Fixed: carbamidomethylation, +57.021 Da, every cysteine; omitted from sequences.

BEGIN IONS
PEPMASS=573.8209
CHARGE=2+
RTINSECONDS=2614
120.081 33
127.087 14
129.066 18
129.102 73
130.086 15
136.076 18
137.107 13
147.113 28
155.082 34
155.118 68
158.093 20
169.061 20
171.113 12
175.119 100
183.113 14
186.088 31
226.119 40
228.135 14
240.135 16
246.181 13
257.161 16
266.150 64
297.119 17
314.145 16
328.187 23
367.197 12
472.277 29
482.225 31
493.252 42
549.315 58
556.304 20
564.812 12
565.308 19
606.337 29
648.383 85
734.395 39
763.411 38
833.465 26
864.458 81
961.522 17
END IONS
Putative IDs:
1) (+26)-QKTDVGAFVR: more likely than not
Marked peaks:
m/z 175.119: y1
m/z 648.383: y6
m/z 864.458: y8
m/z 266.150: b2-NH3
m/z 549.315: y5
m/z 763.411: y7
m/z 155.082: b1
m/z 120.081: imm F
m/z 482.225: b4-NH3
m/z 158.093: y1-NH3
m/z 565.308: p-NH3^2+
m/z 129.066: internal-GA
m/z 257.161: y2-NH3
m/z 228.135: internal-VGA
m/z 127.087: a1
m/z 564.812: p-H2O^2+
m/z 367.197: b3-NH3

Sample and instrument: The sample material stems from Treponema denticola ATCC 35405. Experimental condition: strain: ATCC 35405. The protease here was trypsin. Measured on Q Exactive (HCD).